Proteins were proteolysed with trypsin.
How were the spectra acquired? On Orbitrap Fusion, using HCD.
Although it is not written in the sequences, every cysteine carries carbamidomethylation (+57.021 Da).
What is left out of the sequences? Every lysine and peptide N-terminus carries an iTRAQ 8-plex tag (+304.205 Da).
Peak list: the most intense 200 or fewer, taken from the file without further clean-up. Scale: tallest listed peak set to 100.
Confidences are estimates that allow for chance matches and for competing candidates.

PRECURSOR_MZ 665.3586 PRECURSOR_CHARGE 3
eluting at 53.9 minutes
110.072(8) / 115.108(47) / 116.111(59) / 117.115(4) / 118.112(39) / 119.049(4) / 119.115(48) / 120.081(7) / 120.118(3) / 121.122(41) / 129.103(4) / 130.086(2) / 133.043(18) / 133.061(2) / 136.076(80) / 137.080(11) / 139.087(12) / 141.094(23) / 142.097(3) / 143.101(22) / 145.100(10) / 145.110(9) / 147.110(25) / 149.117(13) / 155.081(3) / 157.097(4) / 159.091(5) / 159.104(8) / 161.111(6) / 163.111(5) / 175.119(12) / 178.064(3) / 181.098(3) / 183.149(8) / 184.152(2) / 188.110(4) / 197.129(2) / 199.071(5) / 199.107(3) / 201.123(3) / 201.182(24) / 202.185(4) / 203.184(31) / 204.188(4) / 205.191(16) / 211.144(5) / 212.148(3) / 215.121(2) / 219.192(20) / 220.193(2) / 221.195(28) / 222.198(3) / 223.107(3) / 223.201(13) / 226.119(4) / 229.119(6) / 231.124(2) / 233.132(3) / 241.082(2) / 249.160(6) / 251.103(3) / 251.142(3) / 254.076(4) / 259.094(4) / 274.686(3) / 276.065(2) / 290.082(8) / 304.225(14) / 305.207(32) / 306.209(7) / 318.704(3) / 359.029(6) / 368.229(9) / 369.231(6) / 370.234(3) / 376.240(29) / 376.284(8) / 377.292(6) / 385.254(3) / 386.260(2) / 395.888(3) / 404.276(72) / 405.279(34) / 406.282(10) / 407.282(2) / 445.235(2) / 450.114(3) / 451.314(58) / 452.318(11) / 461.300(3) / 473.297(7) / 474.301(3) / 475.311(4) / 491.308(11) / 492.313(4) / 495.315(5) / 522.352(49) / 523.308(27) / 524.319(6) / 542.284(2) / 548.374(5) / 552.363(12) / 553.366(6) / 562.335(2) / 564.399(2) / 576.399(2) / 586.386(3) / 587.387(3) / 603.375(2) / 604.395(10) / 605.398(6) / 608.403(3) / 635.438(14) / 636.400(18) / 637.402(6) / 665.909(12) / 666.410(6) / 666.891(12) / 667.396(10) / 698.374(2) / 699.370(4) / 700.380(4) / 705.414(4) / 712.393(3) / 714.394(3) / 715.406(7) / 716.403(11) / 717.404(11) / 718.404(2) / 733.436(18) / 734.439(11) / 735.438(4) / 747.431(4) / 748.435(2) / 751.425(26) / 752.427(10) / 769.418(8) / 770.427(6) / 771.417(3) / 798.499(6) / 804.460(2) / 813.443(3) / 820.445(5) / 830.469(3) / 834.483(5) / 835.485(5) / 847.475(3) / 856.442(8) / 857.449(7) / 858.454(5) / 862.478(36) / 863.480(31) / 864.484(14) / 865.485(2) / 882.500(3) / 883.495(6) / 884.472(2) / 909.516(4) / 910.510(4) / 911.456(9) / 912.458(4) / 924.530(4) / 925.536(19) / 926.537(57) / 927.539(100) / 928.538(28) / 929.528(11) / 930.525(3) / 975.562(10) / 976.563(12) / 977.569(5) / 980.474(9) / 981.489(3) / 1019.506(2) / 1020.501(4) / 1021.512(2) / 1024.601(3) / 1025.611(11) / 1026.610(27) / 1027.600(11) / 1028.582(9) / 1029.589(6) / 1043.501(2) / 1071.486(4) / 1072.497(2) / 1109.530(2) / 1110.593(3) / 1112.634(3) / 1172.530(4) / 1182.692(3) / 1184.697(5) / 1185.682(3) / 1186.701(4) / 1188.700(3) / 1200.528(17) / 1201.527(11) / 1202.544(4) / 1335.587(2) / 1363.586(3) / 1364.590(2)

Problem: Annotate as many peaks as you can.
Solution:
y1 +K 451.314
y2 +T 552.363
y3 +C 712.393
y4 +G 769.418
y5 +S 856.442
y6 +Y 1019.506
b1 +V 404.276
b2 +S 491.308
b3 +L 604.395
b4 +E 733.436
b5 +E 862.478
b6 +I 975.562
b2-H2O 473.297
b3-H2O 586.386
a1 376.284
a3 576.399
a5 834.483
Imm-C(cam) 133.043
Imm-Y 136.076
reporter ion 115.108
reporter ion 116.111
reporter ion 117.115
reporter ion 118.112
reporter ion 119.115
reporter ion 120.118
reporter ion 121.122
Imm-Y 13C 137.080
b1 13C 405.279
b1 13C2 406.282
b1 13C3 407.282
y1 13C 452.318
b2-H2O 13C 474.301
b2 13C 492.313
y2 13C 553.366
b3 13C 605.398
b4 13C 734.439
b4 13C2 735.438
y4 13C 770.427
a5 13C 835.485
y5 13C 857.449
y5 13C2 858.454
b5 13C 863.480
b5 13C2 864.484
b5 13C3 865.485
b6 13C 976.563
b6 13C2 977.569

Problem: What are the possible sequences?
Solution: VSLEEIYSGCTK, very high, 99%

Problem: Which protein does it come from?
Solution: DnaJ heat shock protein family (Hsp40) member B1 (DNAJB1, A0A8D1B774), residues 169 to 180; it is shared, with other genes numbering 2.

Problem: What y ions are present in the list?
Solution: y1, y2, y3, y4, y5 and y6.

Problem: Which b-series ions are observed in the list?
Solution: b1, b2, b3, b4, b5 and b6.

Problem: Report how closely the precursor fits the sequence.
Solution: Compared with the calculated m/z (665.3623), the error amounts to -5.6 ppm.